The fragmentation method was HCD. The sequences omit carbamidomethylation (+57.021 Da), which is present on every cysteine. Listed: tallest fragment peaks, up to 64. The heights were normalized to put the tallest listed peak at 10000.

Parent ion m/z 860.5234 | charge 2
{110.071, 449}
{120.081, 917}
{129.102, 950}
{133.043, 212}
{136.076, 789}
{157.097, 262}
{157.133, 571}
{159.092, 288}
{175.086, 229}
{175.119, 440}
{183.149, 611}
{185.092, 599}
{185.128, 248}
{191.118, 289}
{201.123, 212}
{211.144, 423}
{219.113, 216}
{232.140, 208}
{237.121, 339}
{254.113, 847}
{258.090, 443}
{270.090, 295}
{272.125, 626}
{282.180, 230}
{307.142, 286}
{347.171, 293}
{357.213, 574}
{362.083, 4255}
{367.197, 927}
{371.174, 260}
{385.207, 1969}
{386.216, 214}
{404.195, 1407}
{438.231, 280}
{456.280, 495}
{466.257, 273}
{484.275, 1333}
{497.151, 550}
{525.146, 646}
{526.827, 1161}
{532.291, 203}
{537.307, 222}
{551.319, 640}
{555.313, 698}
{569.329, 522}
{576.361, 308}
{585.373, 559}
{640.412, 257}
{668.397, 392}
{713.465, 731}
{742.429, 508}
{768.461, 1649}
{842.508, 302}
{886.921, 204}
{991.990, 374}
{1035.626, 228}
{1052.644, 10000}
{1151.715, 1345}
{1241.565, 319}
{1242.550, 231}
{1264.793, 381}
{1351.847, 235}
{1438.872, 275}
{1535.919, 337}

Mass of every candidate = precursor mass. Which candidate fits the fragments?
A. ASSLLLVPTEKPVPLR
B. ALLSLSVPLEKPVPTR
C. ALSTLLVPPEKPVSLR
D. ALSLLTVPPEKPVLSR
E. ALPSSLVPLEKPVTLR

Result: E, ALPSSLVPLEKPVTLR. b and y ions matched: 2 for A, 8 for B, 4 for C, 5 for D and 16 for E.

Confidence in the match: 0.99
Ions assigned: 157.097 = internal PS-CO | 157.133 = a2 | 175.119 = y1 | 183.149 = internal LP-CO | 185.092 = internal PS | 185.128 = b2 | 201.123 = internal SL | 211.144 = internal LP | 254.113 = internal PSS-H2O | 272.125 = internal PSS | 282.180 = b3 | 385.207 = internal LPSS | 438.231 = b5-H2O | 484.275 = internal PSSLV | 526.827 = y9^2 | 551.319 = b6-H2O | 569.329 = b6 | 576.361 = y10^2 | 585.373 = y5 | 668.397 = b7 | 713.465 = y6 | 768.461 = y14^2 | 842.508 = y7 | 1035.626 = y9-NH3 | 1052.644 = y9 | 1151.715 = y10 | 1264.793 = y11 | 1438.872 = y13 | 1535.919 = y14